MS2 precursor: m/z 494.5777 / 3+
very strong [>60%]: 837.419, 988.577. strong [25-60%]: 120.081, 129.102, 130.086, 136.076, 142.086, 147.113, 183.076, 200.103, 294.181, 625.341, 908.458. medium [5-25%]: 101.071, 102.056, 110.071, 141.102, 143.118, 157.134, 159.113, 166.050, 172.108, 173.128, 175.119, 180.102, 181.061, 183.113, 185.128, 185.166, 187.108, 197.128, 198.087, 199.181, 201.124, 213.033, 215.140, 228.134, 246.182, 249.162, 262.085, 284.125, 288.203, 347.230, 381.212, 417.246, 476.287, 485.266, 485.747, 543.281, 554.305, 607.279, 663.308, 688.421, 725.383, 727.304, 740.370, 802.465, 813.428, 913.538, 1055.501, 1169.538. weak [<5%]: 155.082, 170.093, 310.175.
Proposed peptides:
#1 AQINM[Oxidation]APDAHEIR	99%
PTMs: oxidation on M5 | Chemical formula: C61H100N20O21S | Calculated monoisotopic mass: 1480.7093 Da | Precursor mass error: +1.4 ppm | Explained intensity: 38% | Measured neutral mass: 1480.711 Da | Order not shown by the fragments: A1-Q2
Matched peaks: 101.071 (Imm-Q) | 102.056 (Imm-E) | 110.071 (Imm-H) | 172.108 (a2) | 175.119 (y1) | 183.076 (b2-NH3) | 200.103 (b2) | 284.125 (int. APD) | 288.203 (y2) | 417.246 (y3) | 554.305 (y4) | 625.341 (y5) | 663.308 (int. PDAHEI) | 740.370 (y6) | 837.419 (y7) | 908.458 (y8) | 1055.501 (y9) | 1169.538 (y10)

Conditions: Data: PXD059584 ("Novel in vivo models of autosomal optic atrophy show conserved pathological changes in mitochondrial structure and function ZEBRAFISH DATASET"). The analysed material came from Danio rerio. The sample: material: larval heads. The proteins were cleaved with trypsin. Mass spectrometer used: Q Exactive. Fragment peaks have been charge-reduced to 1+ wherever their charge could be determined.